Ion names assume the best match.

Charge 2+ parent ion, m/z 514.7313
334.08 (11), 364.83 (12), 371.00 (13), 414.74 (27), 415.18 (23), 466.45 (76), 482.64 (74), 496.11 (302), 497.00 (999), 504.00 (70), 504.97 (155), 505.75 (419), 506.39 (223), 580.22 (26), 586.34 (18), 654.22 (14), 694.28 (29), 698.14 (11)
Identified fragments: [(580.22, "y_6"), (694.28, "y_7 +N"), (505.75, "p-H2O++")]
Proposed peptide: GNYNGGGSFR (prob. 90%)
Mods: none
Calculated mass: 1027.4472 Da
Precursor error: +0.9 ppm
Source protein: Eukaryotic initiation factor 4F subunit p150 (TIF4631, P39935)
Protein's organism: Saccharomyces cerevisiae
Stretches of unproven order: G1-Y3, G5-R10

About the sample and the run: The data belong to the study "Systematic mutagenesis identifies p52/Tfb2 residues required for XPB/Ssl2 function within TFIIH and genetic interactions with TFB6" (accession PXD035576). Species: Saccharomyces cerevisiae. Enzymatic digestion was performed using trypsin. The spectra were recorded on Orbitrap Eclipse. Fragment masses are of low resolution, good to about 0.5 m/z.